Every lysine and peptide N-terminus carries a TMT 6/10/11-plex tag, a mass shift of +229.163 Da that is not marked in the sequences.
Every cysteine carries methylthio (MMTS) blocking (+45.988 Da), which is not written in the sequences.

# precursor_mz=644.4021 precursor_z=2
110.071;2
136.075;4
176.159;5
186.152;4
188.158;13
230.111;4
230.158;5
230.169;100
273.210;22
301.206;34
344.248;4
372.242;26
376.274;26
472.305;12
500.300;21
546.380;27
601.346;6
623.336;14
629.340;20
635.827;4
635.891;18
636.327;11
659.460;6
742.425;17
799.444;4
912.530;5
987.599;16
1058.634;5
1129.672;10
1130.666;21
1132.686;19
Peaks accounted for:
  376.27 y1 +K
  546.38 y3 +GI
  659.46 y4 +I
  987.60 y7 +AQE
  301.21 b1 +A
  372.24 b2 +A
  500.30 b3 +Q
  629.34 b4 +E
  742.43 b5 +I
  799.44 b6 +G
  912.53 b7 +I
  273.21 a1
  344.25 a2
  472.31 a3
  601.35 a4
  635.89 parent-NH3 2+
  230.17 cleaved tag
Candidate peptides:
1. AAQEIGIK (moderate)
2. AAQELGIK (very low)

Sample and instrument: Species listed for the study: Mus musculus and Rattus norvegicus. Cleaved with trypsin. These spectra were measured on Q Exactive HF.